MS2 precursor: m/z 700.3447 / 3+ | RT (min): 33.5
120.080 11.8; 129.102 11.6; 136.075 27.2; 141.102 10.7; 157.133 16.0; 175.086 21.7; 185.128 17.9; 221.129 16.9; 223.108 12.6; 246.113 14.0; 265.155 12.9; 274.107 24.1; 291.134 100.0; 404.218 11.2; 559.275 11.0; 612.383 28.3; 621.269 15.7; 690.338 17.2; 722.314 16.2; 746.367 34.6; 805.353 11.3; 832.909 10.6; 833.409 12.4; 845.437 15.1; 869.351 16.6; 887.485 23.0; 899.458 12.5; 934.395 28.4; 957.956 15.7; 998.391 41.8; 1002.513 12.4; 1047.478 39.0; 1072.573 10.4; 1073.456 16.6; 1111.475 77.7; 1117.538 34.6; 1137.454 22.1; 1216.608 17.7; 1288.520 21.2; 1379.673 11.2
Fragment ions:
887.485  y8
1002.513  y9 +D
1117.538  y10 +N[+0.9840]
559.275  y10++
1216.608  y11 +V
1379.673  y12 +Y
690.338  y12++
832.909  y15++ +ADV
957.956  y17++ +SY
185.128  b2 +LA
129.102  y1-H2O
157.133  a2
120.080  imm(F)
136.075  imm(Y)
833.409  y15++ isotope
Candidates:
1. LASYADVYVN[+0.9840]DAFGTAHRK (90%)
Formula: C94H139N25O30; Calculated mass: 2098.0120 Da; Error: +0.1 ppm; Explained intensity: 28%; Bond coverage: 7 of 18; Protein: Phosphoglycerate kinase (pgk, A0A2D3L615); Order not shown by the fragments: L1-A2, S3-Y4, A5-V7, A12-K19

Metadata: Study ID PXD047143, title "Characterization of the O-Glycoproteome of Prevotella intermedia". Source species: Prevotella intermedia ATCC 25611 = DSM 20706. Proteins were digested with trypsin. Instrument used: Orbitrap Fusion Lumos. Fragmentation used: HCD.